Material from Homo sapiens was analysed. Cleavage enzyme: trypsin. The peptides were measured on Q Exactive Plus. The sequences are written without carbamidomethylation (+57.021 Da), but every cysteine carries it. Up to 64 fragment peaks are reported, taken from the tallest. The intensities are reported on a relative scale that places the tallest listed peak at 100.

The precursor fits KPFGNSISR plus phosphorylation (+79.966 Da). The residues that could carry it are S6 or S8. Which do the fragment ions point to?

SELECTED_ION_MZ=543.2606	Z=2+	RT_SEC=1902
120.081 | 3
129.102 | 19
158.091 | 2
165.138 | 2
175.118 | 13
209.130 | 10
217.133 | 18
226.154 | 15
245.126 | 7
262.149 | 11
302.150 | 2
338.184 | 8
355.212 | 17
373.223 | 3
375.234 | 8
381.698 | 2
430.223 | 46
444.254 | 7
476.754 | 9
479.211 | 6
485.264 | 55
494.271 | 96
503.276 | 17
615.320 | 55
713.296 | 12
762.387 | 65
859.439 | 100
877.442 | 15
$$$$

Compatible with y2 at 262.149 and y3 at 375.234: S6. Not compatible: S8. KPFGNS[Phospho]ISR, with S6 as the site.

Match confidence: 0.99
Assignments: {"175.118": "y1", "262.149": "y2", "375.234": "y3", "713.296": "y6", "479.211": "y8 2+", "226.154": "b2", "373.223": "b3", "158.091": "y1-NH3", "245.126": "y2-NH3", "444.254": "y4-H3PO4", "615.320": "y6-H3PO4", "762.387": "y7-H3PO4", "381.698": "y7-H3PO4 2+", "859.439": "y8-H3PO4", "430.223": "y8-H3PO4 2+", "209.130": "b2-NH3", "355.212": "b3-H2O", "494.271": "precursor-H3PO4 2+", "302.150": "PFG internal", "120.081": "immonium F"}